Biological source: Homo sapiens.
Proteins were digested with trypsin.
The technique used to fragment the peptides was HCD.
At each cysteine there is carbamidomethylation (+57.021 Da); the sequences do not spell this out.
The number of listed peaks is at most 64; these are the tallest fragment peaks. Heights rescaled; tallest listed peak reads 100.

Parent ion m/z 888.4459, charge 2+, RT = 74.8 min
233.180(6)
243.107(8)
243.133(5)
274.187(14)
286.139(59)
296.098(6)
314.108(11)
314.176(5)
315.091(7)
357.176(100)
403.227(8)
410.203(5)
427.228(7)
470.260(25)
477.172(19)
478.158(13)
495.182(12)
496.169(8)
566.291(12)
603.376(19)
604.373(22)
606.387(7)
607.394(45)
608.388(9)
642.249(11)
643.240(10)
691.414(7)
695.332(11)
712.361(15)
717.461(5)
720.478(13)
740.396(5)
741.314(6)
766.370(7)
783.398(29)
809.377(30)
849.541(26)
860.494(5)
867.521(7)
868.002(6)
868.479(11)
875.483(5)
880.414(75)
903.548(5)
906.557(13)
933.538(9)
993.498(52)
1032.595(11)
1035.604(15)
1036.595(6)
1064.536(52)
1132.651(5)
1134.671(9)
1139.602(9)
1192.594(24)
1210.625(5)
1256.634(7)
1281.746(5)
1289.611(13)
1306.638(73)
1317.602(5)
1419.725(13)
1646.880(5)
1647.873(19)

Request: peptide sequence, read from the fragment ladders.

With m/z 888.4459 and charge 2+, the precursor has a neutral mass of 1774.877 Da.

The y ladder begins at 19.018 (water plus a proton) and is read from the C-terminus:
y2 274.187: +255.169 = maybe R + V; order not shown
y3 403.227: +129.040 = E
y4 566.291: +163.064 = Y
y5 695.332: +129.041 = E
y6 809.377: +114.045 = N
y7 880.414: +71.037 = A
y8 993.498: +113.084 = L/I
y9 1064.536: +71.038 = A
y10 1192.594: +128.058 = Q
y11 1306.638: +114.044 = N
y12 1419.725: +113.087 = L/I
From: last y ion; to: whole peptide (MH+); difference: 356.16 = a gap that this step does not resolve

From a start of one proton (1.007), the b ions read from the N-terminal end:
b2 286.139: +285.132 = maybe E + R, or V + W; order not shown
b3 357.176: +71.037 = A
b4 470.260: +113.084 = L/I
b6 712.361: +242.101 = maybe N + Q; order not shown
b7 783.398: +71.037 = A

What the steps support is {285.132}ALNQALANEYE{255.169}; they leave the rest open. L stands for leucine or isoleucine, which have the same mass.

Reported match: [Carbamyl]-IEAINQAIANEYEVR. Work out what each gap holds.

- [Carbamyl]-IE: calculated 285.132, observed 285.132
- VR: calculated 255.170, observed 255.169
Whole peptide: calculated 1774.885 Da, measured 1774.877.

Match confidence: 0.99
Peak labels: 243.107 [internal NQ], 274.187 [y2], 286.139 [b2], 357.176 [b3], 403.227 [y3], 427.228 [internal AINQ], 470.260 [b4], 566.291 [y4], 695.332 [y5], 712.361 [b6], 766.370 [b7-NH3], 783.398 [b7], 809.377 [y6], 880.414 [y7], 993.498 [y8], 1064.536 [y9], 1192.594 [y10], 1289.611 [y11-NH3], 1306.638 [y11], 1419.725 [y12]